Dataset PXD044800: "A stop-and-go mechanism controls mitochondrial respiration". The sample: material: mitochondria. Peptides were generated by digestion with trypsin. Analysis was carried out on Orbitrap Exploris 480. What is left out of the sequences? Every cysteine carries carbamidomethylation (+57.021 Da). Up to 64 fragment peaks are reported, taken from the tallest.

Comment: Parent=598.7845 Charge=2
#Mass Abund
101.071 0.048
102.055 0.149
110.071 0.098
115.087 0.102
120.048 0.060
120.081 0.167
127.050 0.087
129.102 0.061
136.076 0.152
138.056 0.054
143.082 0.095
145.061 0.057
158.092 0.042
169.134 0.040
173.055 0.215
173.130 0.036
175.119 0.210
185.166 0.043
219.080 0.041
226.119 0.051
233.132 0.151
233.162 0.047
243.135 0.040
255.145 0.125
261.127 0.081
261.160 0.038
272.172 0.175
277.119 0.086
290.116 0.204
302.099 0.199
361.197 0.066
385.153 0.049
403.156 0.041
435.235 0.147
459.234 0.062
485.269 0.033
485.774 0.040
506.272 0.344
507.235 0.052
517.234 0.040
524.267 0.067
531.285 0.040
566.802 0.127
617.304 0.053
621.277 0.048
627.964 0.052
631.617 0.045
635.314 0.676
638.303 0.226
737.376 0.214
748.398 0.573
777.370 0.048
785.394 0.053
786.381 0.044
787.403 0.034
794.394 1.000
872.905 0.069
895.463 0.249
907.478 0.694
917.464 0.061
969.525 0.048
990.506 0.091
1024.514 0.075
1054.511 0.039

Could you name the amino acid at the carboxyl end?
Residue: arginine (R).

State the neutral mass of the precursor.
1195.554 Da, the result of (m/z minus 1.00728) times 2.

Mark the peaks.
175.119 y1, 272.172 y2, 435.235 y3, 506.272 y4, 635.314 y5, 748.398 y6, 895.463 y7, 1024.514 y8, 173.055 b2, 302.099 b3, 158.092 y1-NH3, 255.145 y2-NH3, 617.304 y5-H2O, 145.061 a2, 243.135 internal LE, 261.160 internal FL, 277.119 internal EF, 102.055 Imm-E, 120.081 Imm-F, 136.076 Imm-Y

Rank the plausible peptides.
* GDEFLEAYPR	very strong, 99%

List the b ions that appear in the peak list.
b2 and b3.

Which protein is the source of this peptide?
Tafazzin (TAZ1, Q06510), residues 10 to 19.

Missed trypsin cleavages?
Missed cleavages: none.

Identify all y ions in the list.
y1, y2, y3, y4, y5, y6, y7 and y8.